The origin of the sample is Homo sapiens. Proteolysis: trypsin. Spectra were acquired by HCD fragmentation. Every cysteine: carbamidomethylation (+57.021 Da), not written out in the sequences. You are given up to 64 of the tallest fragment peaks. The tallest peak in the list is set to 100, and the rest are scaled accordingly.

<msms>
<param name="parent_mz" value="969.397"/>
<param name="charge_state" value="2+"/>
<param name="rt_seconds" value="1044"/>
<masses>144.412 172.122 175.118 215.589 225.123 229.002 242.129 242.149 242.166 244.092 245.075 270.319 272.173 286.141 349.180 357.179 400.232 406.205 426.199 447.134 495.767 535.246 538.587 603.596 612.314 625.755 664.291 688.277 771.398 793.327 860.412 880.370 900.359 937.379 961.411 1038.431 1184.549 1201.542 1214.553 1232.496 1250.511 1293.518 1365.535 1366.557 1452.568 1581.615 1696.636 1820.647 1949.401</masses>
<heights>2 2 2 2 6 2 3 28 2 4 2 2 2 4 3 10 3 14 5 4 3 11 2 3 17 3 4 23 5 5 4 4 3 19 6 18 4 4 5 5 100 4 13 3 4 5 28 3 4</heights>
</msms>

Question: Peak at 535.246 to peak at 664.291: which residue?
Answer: The spacing of 129.045 matches glutamate (E), whose residue mass is 129.043.

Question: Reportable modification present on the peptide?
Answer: Affirmative: acetylation on the N-terminus.

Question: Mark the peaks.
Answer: y1 = 175.118, int(QD) = 244.092, y3 = 349.180, y4 = 406.205, y5 = 535.246, y12 2+ = 625.755, y6 = 664.291, b6 = 688.277, y7 = 793.327, y8 = 880.370, b8 = 900.359, y9 = 937.379, y10 = 1038.431, y12-H2O = 1232.496, y12 = 1250.511, y13 = 1365.535, y14 = 1452.568

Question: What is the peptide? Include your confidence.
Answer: [Acetyl]-LQDSSDPDTGSEEEGSSR
P(correct): 0.99
Next best: n/a

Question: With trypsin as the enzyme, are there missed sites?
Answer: No missed sites.

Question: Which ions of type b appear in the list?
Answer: b6 and b8.

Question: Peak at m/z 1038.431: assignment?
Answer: Ion: y10. m/z: 1038.431. Corresponds to the last 10 residues (TGSEEEGSSR), charge 1+.

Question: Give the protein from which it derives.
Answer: Rho guanine nucleotide exchange factor 2 (ARHGEF2, Q92974), residues 937 to 954.